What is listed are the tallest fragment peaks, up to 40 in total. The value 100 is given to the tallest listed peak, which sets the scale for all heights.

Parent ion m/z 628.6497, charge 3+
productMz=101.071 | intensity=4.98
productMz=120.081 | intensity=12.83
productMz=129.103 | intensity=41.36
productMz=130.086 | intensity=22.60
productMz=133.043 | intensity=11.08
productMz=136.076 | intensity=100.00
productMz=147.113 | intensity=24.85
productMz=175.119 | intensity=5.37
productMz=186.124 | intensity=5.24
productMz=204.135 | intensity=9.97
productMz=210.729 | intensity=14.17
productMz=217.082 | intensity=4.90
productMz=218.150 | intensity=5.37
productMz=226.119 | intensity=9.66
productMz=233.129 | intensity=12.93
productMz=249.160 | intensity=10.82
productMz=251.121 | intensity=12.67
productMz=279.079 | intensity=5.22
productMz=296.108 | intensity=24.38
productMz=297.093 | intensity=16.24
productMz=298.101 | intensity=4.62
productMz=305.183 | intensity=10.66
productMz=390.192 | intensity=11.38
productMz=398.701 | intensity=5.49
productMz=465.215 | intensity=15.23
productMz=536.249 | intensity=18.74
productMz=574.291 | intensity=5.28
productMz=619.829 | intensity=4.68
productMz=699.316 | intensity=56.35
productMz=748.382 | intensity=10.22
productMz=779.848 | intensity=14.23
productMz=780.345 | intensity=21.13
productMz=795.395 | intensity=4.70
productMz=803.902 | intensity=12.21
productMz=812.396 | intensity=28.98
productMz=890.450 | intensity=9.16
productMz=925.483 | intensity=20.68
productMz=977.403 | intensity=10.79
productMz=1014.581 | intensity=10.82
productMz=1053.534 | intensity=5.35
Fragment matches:
147.113	y1 +K
204.135	y2 +G
305.183	y3 +T
465.215	y4 +C[Carbamidomethyl]
536.249	y5 +A
699.316	y6 +Y
812.396	y7 +I
925.483	y8 +L
1053.534	y9 +Q
619.829	y10++ +K[Carbamidomethyl]
748.382	y13++ +GAE
129.103	y1-H2O
130.086	y1-NH3
186.124	y2-H2O
803.902	y14-NH3++
233.129	a2
226.119	int. PQ
101.071	imm Q
133.043	imm C(cam)
136.076	imm Y
Best candidate: YPQGAEK[Carbamidomethyl]QLIYAC[Carbamidomethyl]TGK (70%); alternatively [Carbamidomethyl]-YPQGAEKQLIYAC[Carbamidomethyl]TGK (15%)
Protein match: Ion-translocating oxidoreductase complex subunit C (rnfC, Q18AZ5) | Organism: Clostridioides difficile

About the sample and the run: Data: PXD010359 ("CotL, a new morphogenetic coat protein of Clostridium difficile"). Sample species: Clostridioides difficile 630. Conditions of this sample: strain: 630; material: spores; extract: total spore proteins, urea 8 M. The proteins underwent trypsin digestion. Setup: Q Exactive HF, HCD.